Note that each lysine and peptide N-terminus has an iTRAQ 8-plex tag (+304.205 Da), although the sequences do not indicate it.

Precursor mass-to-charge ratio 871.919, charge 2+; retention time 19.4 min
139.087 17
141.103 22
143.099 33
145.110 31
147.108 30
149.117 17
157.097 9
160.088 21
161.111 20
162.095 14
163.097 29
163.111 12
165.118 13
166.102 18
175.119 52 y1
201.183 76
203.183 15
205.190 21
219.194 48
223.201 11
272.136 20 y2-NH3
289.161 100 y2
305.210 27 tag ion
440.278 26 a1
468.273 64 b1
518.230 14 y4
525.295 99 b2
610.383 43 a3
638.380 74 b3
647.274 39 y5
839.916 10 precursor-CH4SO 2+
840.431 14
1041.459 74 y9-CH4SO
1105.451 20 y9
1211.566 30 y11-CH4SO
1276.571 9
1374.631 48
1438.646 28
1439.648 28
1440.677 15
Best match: YGIPVM(+15.99)DENDNR, probability 99%
PTMs: oxidation on M6 | Chemical formula: C66[13C]7H115N20[15N]O26S | Monoisotopic mass: 1741.8248 Da | Intensity explained: 54% | Source protein: Sidoreflexin (A0A3Q1GE95) | Precursor neutral mass: 1741.823 Da | Order not shown by the fragments: P4-D7, N9-D10

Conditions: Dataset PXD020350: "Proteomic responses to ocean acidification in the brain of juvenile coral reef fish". The biological material was derived from Acanthochromis polyacanthus. Proteolysis: trypsin. The spectra were recorded on Q Exactive HF.